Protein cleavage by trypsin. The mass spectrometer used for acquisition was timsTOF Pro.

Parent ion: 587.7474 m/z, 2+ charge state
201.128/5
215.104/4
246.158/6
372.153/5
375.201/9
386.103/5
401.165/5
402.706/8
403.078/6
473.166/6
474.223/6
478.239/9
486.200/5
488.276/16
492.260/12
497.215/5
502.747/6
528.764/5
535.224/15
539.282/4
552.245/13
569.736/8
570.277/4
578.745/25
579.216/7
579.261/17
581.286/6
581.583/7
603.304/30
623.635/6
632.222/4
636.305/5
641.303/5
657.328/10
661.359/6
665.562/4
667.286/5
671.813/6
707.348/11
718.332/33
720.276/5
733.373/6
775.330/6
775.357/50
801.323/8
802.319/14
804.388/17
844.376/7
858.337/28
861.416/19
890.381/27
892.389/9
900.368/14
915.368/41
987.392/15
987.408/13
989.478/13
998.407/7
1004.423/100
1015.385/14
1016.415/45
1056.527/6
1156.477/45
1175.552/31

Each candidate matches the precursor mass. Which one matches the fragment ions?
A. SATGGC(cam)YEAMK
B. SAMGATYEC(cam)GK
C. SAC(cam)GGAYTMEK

SATGGC(cam)YEAMK, labeled A. Matched b and y ion counts: 7 for A, 1 for B and 1 for C.

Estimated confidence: 99%
Annotation:
401.165  y6^2
478.239  y4
535.224  y10-H2O^2
578.745  p-H2O^2
641.303  y5
801.323  y6
858.337  y7
915.368  y8
998.407  y9-H2O
1016.415  y9